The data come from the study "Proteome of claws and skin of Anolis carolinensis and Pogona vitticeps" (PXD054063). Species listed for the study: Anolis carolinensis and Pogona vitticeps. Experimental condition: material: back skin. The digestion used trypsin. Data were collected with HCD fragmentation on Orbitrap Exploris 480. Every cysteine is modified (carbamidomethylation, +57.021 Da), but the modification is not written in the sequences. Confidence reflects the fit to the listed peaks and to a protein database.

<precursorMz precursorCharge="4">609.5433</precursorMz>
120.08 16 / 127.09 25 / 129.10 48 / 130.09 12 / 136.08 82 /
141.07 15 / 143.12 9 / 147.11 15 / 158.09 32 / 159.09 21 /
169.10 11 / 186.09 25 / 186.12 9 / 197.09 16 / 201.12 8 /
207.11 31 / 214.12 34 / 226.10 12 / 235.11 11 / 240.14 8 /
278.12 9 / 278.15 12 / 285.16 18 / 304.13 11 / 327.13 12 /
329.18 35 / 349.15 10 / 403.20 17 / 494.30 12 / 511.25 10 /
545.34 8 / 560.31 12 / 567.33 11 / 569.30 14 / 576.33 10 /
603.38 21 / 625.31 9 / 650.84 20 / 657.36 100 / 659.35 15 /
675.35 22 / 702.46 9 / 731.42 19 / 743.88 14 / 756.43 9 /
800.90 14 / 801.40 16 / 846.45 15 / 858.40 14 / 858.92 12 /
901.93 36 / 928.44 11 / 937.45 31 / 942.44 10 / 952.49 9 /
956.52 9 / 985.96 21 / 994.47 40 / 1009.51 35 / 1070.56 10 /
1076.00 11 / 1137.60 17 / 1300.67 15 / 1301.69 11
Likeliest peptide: VNAYNASDNWYKYDWERLK (99%)
Modifications: none
Mass error: +4.1 ppm
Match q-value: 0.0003
Protein match: Nebulin isoform X1 (NEB, A0ABM5F1Q5)
Stretches of unproven order: V1-N2, E16-L18
Identified fragments: Y immonium at 136.08; y1-18 at 129.10; y15^2 at 994.47; y13^2 at 901.93; y7 at 1009.51; b2 at 214.12; int. NA-28 at 158.09; int. AY-28 at 207.11; y14^2 at 937.45; int. NA at 186.09; W immonium at 159.09; y15-17^2 at 985.96; y9^2 at 650.84; y5 at 731.42; b3 at 285.16; y8 at 1137.60; b2-17 at 197.09; y11^2 13C at 801.40; y6 at 846.45; y9 at 1300.67; y1 at 147.11; y8^2 at 569.30; y11^2 at 800.90; y10^2 at 743.88; y12^2 at 858.40; y1-17 at 130.09; y8-18^2 at 560.31; y16^2 at 1076.00; int. AY at 235.11; y14-18^2 at 928.44; int. NAY at 349.15; y14^3 at 625.31; a2 at 186.12; int. YN at 278.12; y4 at 545.34